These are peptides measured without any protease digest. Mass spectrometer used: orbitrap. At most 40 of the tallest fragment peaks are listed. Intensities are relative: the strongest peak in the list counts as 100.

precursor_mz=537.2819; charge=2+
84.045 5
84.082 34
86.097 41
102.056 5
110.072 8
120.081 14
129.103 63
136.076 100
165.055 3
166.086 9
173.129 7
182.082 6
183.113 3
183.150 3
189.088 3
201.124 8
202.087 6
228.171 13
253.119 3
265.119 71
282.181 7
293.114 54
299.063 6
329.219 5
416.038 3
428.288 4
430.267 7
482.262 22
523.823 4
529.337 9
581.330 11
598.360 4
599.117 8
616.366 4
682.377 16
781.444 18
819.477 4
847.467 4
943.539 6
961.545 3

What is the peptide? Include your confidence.
* YEVTVKTSF (0.99)

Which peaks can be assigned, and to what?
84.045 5 imm E-H2O
84.082 34 imm K-NH3
86.097 41 unknown
102.056 5 imm E
110.072 8 unknown
120.081 14 imm F
129.103 63 unknown
136.076 100 imm Y
165.055 3 unknown
166.086 9 y1
173.129 7 VT-CO internal
182.082 6 unknown
183.113 3 VT-H2O internal
183.150 3 unknown
189.088 3 TS internal
201.124 8 VT internal
202.087 6 unknown
228.171 13 VK internal
253.119 3 y2
265.119 71 a2
282.181 7 unknown
293.114 54 b2
299.063 6 unknown
329.219 5 TVK internal
416.038 3 unknown
428.288 4 VTVK internal
430.267 7 TVKT internal
482.262 22 y4
523.823 4 unknown
529.337 9 unknown
581.330 11 y5
598.360 4 unknown
599.117 8 unknown
616.366 4 unknown
682.377 16 y6
781.444 18 y7
819.477 4 unknown
847.467 4 unknown
943.539 6 unknown
961.545 3 unknown

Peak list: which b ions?
b2.

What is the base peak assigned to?
Peak m/z 136.076 -> imm Y: the immonium ion of tyrosine.

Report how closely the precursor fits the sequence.
Referenced to the computed m/z of 537.2793, the error is +4.8 ppm.